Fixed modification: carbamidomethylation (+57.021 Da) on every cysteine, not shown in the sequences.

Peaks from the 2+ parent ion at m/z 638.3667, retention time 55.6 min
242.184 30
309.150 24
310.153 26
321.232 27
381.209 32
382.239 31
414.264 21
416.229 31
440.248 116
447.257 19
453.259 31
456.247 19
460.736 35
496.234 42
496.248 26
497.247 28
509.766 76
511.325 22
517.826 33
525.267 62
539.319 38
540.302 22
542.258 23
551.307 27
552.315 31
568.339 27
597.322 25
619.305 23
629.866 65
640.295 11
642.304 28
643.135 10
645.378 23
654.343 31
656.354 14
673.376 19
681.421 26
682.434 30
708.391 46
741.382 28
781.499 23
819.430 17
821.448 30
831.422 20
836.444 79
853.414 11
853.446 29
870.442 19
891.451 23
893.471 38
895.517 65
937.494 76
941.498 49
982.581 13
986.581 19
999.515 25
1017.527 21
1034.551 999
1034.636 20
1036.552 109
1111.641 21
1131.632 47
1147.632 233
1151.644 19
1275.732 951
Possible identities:
1. KLPTQLVDSFK (confidence 99%)
Modified residues: none
Molecular formula: C59H98N14O17
Calculated mass: 1274.7234 Da
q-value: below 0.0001
From protein: GTPase HflX (hflX, A0A1J7BV49)
Position in protein: 259-269
Taxon: Flavobacterium johnsoniae
Precursor neutral mass: 1274.719 Da
Fragment annotation: b2 (242.184) | b3-H2O (321.232) | y3 (381.209) | b7-NH3++ (382.239) | int(LPTQ) (440.248) | y8-NH3++ (460.736) | y4 (496.234) | b5-NH3 (551.307) | b5 (568.339) | int(PTQLVD) (654.343) | b6 (681.421) | y6 (708.391) | y7-NH3 (819.430) | y7 (836.444) | b8 (895.517) | y8 (937.494) | y9-NH3 (1017.527) | y9 (1034.551) | y10 (1147.632)

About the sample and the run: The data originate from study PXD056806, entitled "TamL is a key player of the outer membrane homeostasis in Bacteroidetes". The biological source of the sample is Flavobacterium johnsoniae. Conditions of this sample: medium: CYE medium. For digestion, trypsin was used. The mass spectrometer was timsTOF Pro.